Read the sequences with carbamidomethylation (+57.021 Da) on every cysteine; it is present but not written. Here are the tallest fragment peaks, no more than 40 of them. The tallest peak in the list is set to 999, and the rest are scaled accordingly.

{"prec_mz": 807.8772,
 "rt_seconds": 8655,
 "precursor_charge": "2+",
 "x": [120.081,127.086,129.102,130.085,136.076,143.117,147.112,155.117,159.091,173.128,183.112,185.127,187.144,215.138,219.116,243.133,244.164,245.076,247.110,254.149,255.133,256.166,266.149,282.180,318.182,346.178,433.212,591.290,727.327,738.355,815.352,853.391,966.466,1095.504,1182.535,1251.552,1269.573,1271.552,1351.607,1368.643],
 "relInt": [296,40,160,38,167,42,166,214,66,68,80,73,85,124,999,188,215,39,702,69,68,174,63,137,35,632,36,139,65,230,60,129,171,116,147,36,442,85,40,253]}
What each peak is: 147.112 [y1]; 591.290 [y5]; 738.355 [y6]; 853.391 [y7]; 966.466 [y8]; 1095.504 [y9]; 1182.535 [y10]; 1269.573 [y11]; 1368.643 [y12]; 247.110 [b2]; 346.178 [b3]; 433.212 [b4]; 129.102 [y1-H2O]; 130.085 [y1-NH3]; 1251.552 [y11-H2O]; 1351.607 [y12-NH3]; 183.112 [b2-CH4SO]; 282.180 [b3-CH4SO]; 219.116 [a2]; 318.182 [a3]; 215.138 [int EL-CO]; 243.133 [int EL]; 120.081 [F immonium]; 159.091 [W immonium]
Match: M[Oxidation]VVSSELDFGNSWK, 0.99
Formula: C71H107N17O24S | Calculated mass: 1613.7396 Da | Precursor error: +0.2 ppm | Share of listed intensity explained: 78% | Source protein: Mucin-2 (MUC2, Q02817) | Organism: Homo sapiens | Precursor neutral mass: 1613.740 Da

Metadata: The specimen is from Homo sapiens. The data were collected using HCD fragmentation.